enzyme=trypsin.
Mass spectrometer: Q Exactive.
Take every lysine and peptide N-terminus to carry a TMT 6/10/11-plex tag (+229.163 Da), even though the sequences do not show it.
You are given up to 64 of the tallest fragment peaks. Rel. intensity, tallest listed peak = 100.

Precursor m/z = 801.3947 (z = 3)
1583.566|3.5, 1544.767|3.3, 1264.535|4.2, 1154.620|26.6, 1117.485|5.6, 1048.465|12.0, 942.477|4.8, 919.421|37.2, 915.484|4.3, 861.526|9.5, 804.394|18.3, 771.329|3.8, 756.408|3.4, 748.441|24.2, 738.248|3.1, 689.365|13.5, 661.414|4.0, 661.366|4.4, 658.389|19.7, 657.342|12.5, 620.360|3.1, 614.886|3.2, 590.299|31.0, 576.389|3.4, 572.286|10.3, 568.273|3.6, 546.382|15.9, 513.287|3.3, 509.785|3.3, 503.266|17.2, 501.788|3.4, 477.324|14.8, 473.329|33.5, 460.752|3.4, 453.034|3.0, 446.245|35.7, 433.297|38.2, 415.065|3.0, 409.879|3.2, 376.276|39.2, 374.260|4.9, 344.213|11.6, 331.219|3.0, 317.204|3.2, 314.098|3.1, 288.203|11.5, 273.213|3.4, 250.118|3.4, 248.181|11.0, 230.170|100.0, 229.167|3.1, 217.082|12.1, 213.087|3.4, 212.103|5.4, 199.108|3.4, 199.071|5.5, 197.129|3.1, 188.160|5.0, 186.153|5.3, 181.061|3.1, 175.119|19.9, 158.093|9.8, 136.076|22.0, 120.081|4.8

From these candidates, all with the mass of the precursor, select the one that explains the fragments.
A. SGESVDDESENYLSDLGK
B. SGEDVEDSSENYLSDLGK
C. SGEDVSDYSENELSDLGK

Selected: A, SGESVDDESENYLSDLGK. Number of matched b and y ions: 14 for A, 10 for B and 10 for C.

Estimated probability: 99%
Fragment ions: 136.076: imm(Y) | 199.071: internal ES-H2O | 217.082: internal ES | 230.170: cleaved tag | 317.204: b1 | 376.276: y1 | 433.297: y2 | 503.266: b3 | 546.382: y3 | 572.286: b4-H2O | 590.299: b4 | 661.414: y4 | 689.365: b5 | 748.441: y5 | 804.394: b6 | 861.526: y6 | 919.421: b7 | 1048.465: b8 | 1117.485: b9-H2O | 1264.535: b10
Probable second peptide in the scan: TDPNVADAVAELR, charge 2, m/z 800.43; its peaks: 175.119: y1 | 288.203: y2 | 446.245: b2 | 657.342: b4 | 658.389: y6 | 756.408: b5 | 942.477: b7 | 1154.620: y11